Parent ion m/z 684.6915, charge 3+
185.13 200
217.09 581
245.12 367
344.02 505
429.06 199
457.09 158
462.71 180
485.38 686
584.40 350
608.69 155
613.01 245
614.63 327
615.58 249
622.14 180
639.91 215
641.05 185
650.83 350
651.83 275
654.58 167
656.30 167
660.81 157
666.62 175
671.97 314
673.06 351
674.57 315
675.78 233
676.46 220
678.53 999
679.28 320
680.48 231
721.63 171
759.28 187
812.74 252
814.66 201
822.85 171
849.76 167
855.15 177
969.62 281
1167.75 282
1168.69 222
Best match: MIVIEEGLPTPLGAHFDGR [0.90]
PTMs: none; Precursor error: +0.8 ppm; Observed mass: 2051.053 Da; Order not fixed by the main ion series: M1-I2, E5-L8, P9-T10, P11-L12, G13-R19
Assigned peaks: y(7) = 759.28 | y(9) = 969.62 | y(9)++ = 485.38 | y(11) = 1167.75 | y(11)++ = 584.40 | y(16)++ = 855.15 | b(2) = 245.12 | b(3) = 344.02 | b(4) = 457.09 | a(2) = 217.09 | y(11) iso1 = 1168.69

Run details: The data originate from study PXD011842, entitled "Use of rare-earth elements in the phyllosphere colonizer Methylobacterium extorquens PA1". Material from Methylorubrum extorquens PA1 was analysed. Sample conditions: strain: PA1; material: bacterial cells; setting: in planta (Arabidopsis thaliana phyllosphere). Proteolysis was carried out with trypsin. Mass spectrometer Orbitrap Fusion, fragmentation HCD. Fragments were measured at unit resolution, so match them within 0.5 m/z.